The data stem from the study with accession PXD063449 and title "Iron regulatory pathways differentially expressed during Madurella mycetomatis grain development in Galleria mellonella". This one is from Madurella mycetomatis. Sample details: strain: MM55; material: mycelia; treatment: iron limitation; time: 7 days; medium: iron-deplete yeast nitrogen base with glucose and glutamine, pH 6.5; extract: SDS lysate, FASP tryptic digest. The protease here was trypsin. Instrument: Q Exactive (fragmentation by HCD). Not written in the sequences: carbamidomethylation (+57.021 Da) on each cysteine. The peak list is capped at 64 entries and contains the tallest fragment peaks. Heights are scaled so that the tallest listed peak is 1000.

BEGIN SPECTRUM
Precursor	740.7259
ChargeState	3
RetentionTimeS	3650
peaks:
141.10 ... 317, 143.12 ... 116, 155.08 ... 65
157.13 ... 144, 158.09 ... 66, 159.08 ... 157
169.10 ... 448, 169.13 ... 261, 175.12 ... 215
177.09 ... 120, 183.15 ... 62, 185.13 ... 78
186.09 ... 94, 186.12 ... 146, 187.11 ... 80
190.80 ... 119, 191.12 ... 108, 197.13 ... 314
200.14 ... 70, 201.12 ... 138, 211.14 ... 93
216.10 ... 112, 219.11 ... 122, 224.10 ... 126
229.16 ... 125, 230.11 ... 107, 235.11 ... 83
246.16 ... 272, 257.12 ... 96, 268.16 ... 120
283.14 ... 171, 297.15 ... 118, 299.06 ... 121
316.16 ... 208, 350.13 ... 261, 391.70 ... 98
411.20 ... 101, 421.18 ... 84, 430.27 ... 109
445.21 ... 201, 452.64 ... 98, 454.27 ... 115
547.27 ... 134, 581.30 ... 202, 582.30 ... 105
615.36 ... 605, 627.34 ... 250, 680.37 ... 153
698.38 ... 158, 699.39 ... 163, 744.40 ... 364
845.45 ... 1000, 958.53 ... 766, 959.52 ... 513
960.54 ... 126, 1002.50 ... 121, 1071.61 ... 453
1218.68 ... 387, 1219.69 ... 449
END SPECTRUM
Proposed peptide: VPAFESADGKFLLTEGQAIAR (confidence 0.99)
Modified residues: none | Elemental formula: C100H158N26O31 | Error: -1.2 ppm | Share of listed intensity explained: 63% | From protein: Elongation factor 1-gamma (MMYC01_210205, A0A175VPX8) | Location: 56-76 | Neutral mass: 2219.156 Da | Residues the ladder does not order: V1-P2, F4-K10, G16-Q17, A18-I19
Assignments: {"int(PA-28)": 141.10, "int(AI-28)": 157.13, "y1-17": 158.09, "int(SA)": 159.08, "int(PA)": 169.10, "a2": 169.13, "y1": 175.12, "int(AI)": 185.13, "int(GK)": 186.12, "int(AF-28)": 191.12, "b2": 197.13, "int(AF)": 219.11, "y2": 246.16, "int(GQA)": 257.12, "b3": 268.16, "int(PAF)": 316.16, "y4": 430.27, "int(PAFE)": 445.21, "y6": 615.36, "y7": 744.40, "y8": 845.45, "y9": 958.53, "b10": 1002.50, "y10": 1071.61, "y11": 1218.68, "y11 M+1": 1219.69}